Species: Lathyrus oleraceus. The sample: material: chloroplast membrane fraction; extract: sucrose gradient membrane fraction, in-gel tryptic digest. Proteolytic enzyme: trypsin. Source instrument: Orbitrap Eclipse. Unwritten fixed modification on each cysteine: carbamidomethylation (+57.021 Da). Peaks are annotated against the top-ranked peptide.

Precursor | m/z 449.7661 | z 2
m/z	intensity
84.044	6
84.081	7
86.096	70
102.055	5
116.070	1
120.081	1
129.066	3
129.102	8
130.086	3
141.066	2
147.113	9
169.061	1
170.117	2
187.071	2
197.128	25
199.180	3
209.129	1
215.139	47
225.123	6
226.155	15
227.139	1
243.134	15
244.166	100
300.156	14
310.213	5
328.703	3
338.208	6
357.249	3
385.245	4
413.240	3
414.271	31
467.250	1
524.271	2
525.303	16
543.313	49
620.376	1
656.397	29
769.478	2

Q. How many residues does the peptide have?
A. 8 residues in total.

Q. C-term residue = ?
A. That is lysine (K).

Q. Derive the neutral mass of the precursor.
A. It comes to 897.518 Da, via (m/z − 1.00728) × 2.

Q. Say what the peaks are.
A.
m/z 84.044: imm E-H2O
m/z 84.081: imm K-NH3
m/z 86.096: imm L/I
m/z 102.055: a1
m/z 129.102: y1-H2O
m/z 130.086: y1-NH3
m/z 147.113: y1
m/z 169.061: EG-H2O internal
m/z 187.071: EG internal
m/z 215.139: a2
m/z 225.123: b2-H2O
m/z 226.155: y2-H2O
m/z 227.139: y2-NH3
m/z 243.134: b2
m/z 244.166: y2
m/z 300.156: IEG internal
m/z 328.703: y6^2+
m/z 338.208: b3-H2O
m/z 357.249: y3
m/z 385.245: y7^2+
m/z 413.240: LIEG internal
m/z 414.271: y4
m/z 467.250: b4-H2O
m/z 524.271: b5-H2O
m/z 525.303: y5-H2O
m/z 543.313: y5
m/z 656.397: y6
m/z 769.478: y7

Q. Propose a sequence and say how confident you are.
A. {"ELIEGLPK": "firm"}

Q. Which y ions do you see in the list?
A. y1, y2, y3, y4, y5, y6 and y7.

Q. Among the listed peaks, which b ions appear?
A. b2.

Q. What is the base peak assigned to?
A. mz=244.166; ion=y2; description=the last 2 residues (PK), charge 1+